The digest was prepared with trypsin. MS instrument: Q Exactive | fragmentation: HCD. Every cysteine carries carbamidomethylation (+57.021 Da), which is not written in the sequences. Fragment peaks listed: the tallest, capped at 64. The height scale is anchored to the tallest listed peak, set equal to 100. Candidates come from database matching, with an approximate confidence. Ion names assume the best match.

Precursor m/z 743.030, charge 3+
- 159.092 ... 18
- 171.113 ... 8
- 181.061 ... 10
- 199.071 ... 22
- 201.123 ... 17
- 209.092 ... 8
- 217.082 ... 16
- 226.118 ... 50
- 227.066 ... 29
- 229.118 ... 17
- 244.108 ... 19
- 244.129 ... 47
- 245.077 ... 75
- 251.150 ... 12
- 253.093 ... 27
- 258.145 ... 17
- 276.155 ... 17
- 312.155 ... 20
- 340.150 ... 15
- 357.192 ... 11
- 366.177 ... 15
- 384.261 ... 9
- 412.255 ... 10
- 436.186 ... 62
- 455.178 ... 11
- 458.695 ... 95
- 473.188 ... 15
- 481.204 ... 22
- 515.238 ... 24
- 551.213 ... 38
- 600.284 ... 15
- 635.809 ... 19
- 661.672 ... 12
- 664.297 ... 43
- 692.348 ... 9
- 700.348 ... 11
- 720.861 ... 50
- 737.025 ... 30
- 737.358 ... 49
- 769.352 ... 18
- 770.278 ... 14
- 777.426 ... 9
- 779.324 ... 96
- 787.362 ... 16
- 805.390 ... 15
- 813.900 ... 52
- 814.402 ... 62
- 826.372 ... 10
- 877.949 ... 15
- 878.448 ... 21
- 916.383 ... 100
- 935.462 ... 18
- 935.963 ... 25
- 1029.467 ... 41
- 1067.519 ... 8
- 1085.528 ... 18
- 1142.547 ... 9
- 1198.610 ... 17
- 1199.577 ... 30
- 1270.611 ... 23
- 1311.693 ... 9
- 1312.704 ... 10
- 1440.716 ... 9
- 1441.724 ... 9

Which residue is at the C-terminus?
Residue: lysine (K).

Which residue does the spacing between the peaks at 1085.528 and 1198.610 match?
Observed 113.082, residue mass 113.084, matched to leucine or isoleucine (L/I).

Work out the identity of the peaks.
276.155 -> y2; 436.186 -> y3; 551.213 -> y4; 664.297 -> y5; 779.324 -> y6; 916.383 -> y7; 458.695 -> y7 2+; 1029.467 -> y8; 515.238 -> y8 2+; 1142.547 -> y9; 1199.577 -> y10; 600.284 -> y10 2+; 1270.611 -> y11; 635.809 -> y11 2+; 692.348 -> y12 2+; 1440.716 -> y13; 720.861 -> y13 2+; 813.900 -> y14 2+; 877.949 -> y15 2+; 935.462 -> y16 2+; 661.672 -> y17 3+; 245.077 -> b2; 473.188 -> b4; 787.362 -> b6; 1085.528 -> b10; 1198.610 -> b11; 1311.693 -> b12; 258.145 -> y2-H2O; 805.390 -> y14-NH3 2+; 227.066 -> b2-H2O; 340.150 -> b3-H2O; 455.178 -> b4-H2O; 769.352 -> b6-H2O; 826.372 -> b7-H2O; 1067.519 -> b10-H2O; 217.082 -> a2; 737.025 -> precursor-H2O 3+; 737.358 -> precursor-NH3 3+; 171.113 -> int(GL); 201.123 -> int(DI-CO); 229.118 -> int(DI); 244.108 -> int(WG); 244.129 -> int(DK); 251.150 -> int(LH); 253.093 -> int(HD); 357.192 -> int(WGL); 366.177 -> int(LHD); 481.204 -> int(HDID); 159.092 -> W immonium; 814.402 -> y14 2+ isotope; 878.448 -> y15 2+ isotope; 935.963 -> y16 2+ isotope; 1312.704 -> b12 isotope; 1441.724 -> y13 isotope

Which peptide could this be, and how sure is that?
1. EDIDKWGLAGLLHDIDCEK (confidence 99%)